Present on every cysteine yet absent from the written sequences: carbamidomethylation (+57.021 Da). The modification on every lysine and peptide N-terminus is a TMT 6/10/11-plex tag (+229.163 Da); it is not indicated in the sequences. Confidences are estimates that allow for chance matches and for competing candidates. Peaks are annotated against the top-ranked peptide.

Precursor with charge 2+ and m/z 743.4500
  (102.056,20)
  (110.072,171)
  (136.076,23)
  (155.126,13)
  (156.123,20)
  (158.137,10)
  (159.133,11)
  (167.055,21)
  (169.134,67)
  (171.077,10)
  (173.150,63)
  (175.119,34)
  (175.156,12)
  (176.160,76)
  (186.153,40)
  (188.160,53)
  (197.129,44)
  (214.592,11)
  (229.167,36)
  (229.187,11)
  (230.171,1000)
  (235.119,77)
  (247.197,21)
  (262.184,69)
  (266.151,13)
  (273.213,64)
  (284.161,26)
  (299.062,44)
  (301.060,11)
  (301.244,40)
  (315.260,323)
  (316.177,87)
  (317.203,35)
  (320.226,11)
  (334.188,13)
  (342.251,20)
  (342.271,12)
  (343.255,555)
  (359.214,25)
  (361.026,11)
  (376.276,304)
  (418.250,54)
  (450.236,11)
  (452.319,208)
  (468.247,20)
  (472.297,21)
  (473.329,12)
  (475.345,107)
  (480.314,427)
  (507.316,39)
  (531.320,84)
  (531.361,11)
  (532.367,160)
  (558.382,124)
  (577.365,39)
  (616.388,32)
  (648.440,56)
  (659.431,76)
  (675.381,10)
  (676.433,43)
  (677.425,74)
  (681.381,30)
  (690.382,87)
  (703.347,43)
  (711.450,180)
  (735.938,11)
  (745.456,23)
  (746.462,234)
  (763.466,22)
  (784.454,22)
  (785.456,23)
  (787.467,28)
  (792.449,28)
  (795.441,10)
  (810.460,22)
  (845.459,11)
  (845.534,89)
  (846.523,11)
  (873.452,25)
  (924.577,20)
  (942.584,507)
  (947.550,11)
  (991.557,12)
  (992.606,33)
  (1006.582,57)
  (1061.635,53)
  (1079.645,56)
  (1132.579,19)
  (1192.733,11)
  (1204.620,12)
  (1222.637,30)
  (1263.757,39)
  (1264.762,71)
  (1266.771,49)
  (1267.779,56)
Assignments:
y1 376.276
y2 475.345
y5 810.460
y7 1006.582
b1 343.255
b2 480.314
b3 577.365
b4 676.433
b5 763.466
y3-CH4SO 558.382
y4-CH4SO 659.431
y5-CH4SO 746.462
y5-H2O 792.449
y6-CH4SO 845.534
y7-CH4SO 942.584
y8-CH4SO 1079.645
b5-H2O 745.456
b7-CH4SO 947.550
a1 315.260
a2 452.319
a4 648.440
precursor-CH4SO^2+ 711.450
internal PVS-H2O 266.151
internal PVS 284.161
internal HPV 334.188
Imm-H 110.072
whole tag 230.171
Match: IHPVSTM(ox)VK 99%
Modifications: oxidation on M7 | Calculated monoisotopic mass: 1484.8791 Da | Mass error: +4.3 ppm | Cleavages seen: 7 of 8 | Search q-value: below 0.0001 | Neutral mass: 1484.885 Da | Order taken from the database: T6-M7

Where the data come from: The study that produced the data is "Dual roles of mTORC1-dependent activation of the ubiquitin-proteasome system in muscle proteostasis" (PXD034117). The sample was taken from Mus musculus. Conditions of this sample: material: skeletal muscle. The digesting enzyme was trypsin. Recorded on Q Exactive HF.